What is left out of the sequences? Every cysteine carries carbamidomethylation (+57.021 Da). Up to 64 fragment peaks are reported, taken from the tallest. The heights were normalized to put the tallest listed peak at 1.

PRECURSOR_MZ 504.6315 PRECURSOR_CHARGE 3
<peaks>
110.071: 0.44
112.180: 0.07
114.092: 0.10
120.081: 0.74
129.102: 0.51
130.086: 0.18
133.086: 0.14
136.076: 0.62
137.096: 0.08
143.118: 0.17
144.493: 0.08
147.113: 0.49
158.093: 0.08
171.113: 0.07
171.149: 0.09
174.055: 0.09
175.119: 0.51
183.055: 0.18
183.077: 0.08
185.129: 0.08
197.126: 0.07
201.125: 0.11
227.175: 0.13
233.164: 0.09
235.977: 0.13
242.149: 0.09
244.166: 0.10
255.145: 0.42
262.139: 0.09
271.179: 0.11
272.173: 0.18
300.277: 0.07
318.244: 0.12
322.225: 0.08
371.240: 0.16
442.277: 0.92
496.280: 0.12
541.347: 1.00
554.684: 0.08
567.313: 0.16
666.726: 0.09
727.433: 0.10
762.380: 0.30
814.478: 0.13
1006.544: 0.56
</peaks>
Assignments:
175.119 y1 +R
272.173 y2 +P
371.240 y3 +V
442.277 y4 +A
541.347 y5 +V
271.179 y5 2+
814.478 y8 +SSV
158.093 y1-NH3
255.145 y2-NH3
496.280 b5-H2O
567.313 b6-H2O
242.149 internal-LGA
Sequence: ETILGALSSVVAVPR
Confidence in the match: firm, 99%
Chemical formula: C67H118N18O21
Precursor mass error: +0.5 ppm
Matched intensity: 38%
Bond coverage: 6 of 14
Measured neutral mass: 1510.873 Da
Order taken from the database: E1-L7, S8-V10

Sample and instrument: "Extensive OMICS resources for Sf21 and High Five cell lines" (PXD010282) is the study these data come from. Species in the dataset: Spodoptera frugiperda and Trichoplusia ni. Experimental condition: strain: Sf21; material: cells; extract: tryptic peptides, high pH reversed-phase prefractionated; method: MaxQuant Andromeda peak list, HCD FTMS. Digestion was done with trypsin. The software merged each recognised isotope cluster into one peak at charge 1.